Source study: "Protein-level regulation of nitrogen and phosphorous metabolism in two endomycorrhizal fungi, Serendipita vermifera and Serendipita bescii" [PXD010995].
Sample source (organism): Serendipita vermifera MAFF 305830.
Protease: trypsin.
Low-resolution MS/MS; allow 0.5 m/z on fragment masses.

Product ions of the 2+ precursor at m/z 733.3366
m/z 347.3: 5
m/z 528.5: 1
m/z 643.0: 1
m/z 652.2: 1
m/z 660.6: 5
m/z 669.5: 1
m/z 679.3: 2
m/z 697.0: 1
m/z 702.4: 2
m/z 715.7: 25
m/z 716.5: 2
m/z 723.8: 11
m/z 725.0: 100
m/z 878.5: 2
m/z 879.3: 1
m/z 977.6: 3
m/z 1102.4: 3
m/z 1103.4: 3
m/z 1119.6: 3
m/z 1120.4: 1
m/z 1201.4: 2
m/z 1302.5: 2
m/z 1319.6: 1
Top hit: QTC(cam)VVSSYGDVTK and a sodium ion in place of a proton (+21.982 Da), position not fixed by the fragments
P(correct): 40%
Observed mass: 1464.659 Da
Assigned peaks:
m/z 347.3: 5 [y3]
m/z 528.5: 1 [?]
m/z 643.0: 1 [?]
m/z 652.2: 1 [?]
m/z 660.6: 5 [?]
m/z 669.5: 1 [?]
m/z 679.3: 2 [?]
m/z 697.0: 1 [?]
m/z 702.4: 2 [?]
m/z 715.7: 25 [?]
m/z 716.5: 2 [?]
m/z 723.8: 11 [?]
m/z 725.0: 100 [?]
m/z 878.5: 2 [y8]
m/z 879.3: 1 [y8 isotope]
m/z 977.6: 3 [y9]
m/z 1102.4: 3 [b10-NH3]
m/z 1103.4: 3 [b10-NH3 isotope]
m/z 1119.6: 3 [b10]
m/z 1120.4: 1 [b10 isotope]
m/z 1201.4: 2 [?]
m/z 1302.5: 2 [?]
m/z 1319.6: 1 [?]